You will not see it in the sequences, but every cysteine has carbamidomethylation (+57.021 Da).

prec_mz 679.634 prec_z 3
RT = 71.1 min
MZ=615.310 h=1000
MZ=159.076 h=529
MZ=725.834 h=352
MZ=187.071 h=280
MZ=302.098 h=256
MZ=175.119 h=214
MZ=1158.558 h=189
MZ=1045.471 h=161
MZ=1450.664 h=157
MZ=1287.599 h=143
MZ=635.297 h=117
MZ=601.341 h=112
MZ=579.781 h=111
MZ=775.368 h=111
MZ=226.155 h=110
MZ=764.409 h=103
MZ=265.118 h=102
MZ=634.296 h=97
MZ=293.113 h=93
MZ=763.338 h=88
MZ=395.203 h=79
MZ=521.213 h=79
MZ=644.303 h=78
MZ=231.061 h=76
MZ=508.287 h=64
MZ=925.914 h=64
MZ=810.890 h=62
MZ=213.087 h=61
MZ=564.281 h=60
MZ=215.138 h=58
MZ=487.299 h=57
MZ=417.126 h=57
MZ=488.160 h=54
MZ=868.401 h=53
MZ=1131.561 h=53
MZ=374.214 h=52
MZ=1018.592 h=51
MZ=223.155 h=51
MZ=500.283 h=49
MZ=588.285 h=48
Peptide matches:
1. DADDAVYELN[Ammonia-loss]GKELCGER (0.75)
2. another sequence or form (0.25)
Neutral mass: 2035.880 Da
Peak identities: a2 159.076, y1 175.119, b2 187.071, DD internal 231.061, YE-CO internal 265.118, YE internal 293.113, b3 302.098, b4 417.126, b5 488.160, y4 521.213, y10++ 579.781, y5 634.296, y11-H2O++ 635.297, y11++ 644.303, y12++ 725.834, y6 763.338, y13++ 775.368, y14++ 810.890, y15++ 868.401, y16++ 925.914, y9 1045.471, y10 1158.558, y11 1287.599, y12 1450.664

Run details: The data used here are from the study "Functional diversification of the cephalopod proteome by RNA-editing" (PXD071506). Organisms in this study: Homo sapiens and Doryteuthis pealeii. The study examines how extensive ADAR-mediated RNA editing (protein recoding) in the squid Doryteuthis pealeii reshapes the proteome, covering protein abundance, stability, subcellular localization, post-translational modifications and enzyme activity. It uses multi-protease abundance proteomics, phosphoproteomics and solvent-shift assays, with follow-up functional work on edited variants of the E3 ligase MARCHF5. Cleavage enzyme: trypsin. Tandem mass spectra were obtained on Orbitrap Exploris 480 by means of HCD fragmentation.